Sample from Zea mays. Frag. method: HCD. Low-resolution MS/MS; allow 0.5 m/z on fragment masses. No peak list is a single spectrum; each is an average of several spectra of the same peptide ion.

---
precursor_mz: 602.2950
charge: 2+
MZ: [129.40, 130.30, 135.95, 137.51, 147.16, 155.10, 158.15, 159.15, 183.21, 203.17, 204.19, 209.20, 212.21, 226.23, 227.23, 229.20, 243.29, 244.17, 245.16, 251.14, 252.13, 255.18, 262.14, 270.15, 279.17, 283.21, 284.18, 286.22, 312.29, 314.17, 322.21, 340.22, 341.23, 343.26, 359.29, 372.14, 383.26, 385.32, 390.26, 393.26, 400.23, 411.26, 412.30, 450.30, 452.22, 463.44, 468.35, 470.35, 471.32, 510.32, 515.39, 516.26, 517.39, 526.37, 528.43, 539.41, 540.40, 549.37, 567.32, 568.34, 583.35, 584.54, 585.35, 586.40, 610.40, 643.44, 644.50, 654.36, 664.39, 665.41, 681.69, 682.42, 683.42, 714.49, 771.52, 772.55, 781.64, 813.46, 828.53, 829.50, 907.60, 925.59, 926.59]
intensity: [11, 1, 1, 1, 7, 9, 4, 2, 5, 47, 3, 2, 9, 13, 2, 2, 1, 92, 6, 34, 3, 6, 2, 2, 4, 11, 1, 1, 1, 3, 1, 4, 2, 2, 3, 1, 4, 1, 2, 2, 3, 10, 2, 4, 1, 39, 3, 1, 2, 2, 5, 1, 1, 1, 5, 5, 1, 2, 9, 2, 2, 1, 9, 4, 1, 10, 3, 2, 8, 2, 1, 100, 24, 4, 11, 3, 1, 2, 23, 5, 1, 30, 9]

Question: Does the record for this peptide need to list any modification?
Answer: None.

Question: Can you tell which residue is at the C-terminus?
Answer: Lysine, symbol K.

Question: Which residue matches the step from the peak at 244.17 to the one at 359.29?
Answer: The two peaks differ by 115.12; this matches aspartate (D), residue mass 115.03.

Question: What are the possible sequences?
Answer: FMPGGAGAGVDPK
Certainty: 0.99
Also possible: nothing close

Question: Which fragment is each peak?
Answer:
- 147.16: y1
- 226.23: y2-H2O
- 244.17: y2
- 251.14: a2
- 279.17: b2
- 359.29: y3
- 463.44: y11^2
- 515.39: y5
- 516.26: y5 13C
- 643.44: y7
- 644.50: y7 13C
- 714.49: y8
- 771.52: y9
- 772.55: y9 13C
- 828.53: y10
- 829.50: y10 13C
- 925.59: y11
- 926.59: y11 13C